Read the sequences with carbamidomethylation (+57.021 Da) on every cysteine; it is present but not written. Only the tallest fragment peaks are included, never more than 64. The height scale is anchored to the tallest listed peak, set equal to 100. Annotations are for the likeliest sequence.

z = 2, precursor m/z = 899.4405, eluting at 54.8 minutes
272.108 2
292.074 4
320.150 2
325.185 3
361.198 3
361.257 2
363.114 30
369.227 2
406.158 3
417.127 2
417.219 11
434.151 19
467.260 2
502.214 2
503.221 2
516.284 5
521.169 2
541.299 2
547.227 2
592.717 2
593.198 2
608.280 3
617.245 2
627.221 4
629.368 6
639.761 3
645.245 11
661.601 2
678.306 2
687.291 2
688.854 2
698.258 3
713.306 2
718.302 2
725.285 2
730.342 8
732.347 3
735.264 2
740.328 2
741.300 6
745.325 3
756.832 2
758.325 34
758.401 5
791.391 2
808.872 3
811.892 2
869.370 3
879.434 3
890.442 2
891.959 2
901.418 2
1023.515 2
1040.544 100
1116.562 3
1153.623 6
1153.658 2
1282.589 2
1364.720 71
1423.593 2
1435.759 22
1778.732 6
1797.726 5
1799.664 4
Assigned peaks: 417.22: y4, 516.28: y5 +V, 629.37: y6 +I, 758.40: y7 +E, 1040.54: y10 +PNA, 1153.62: y11 +I, 1364.72: y13 +PN, 1435.76: y14 +A, 292.07: b2 +MC, 363.11: b3 +A, 434.15: b4 +A, 645.25: b6 +PN, 758.33: b7 +I, 1282.59: b12, 1023.52: y10-NH3, 740.33: b7-H2O, 741.30: b7-NH3, 406.16: a4, 890.44: precursor-H2O²⁺, 325.19: internal PNI
Suggested sequence: MCAAPNIPNAEIVGGQR (confidence 99%)
Elemental formula: C74H124N24O24S2; Matched intensity: 75%; Bonds covered: 9 of 16; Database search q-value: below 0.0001; Residues the ladder does not order: M1-C2, P5-N6, P8-A10, G14-R17

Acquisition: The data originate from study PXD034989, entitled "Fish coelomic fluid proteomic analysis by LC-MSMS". The proteins had been digested by trypsin. The instrument was timsTOF Pro.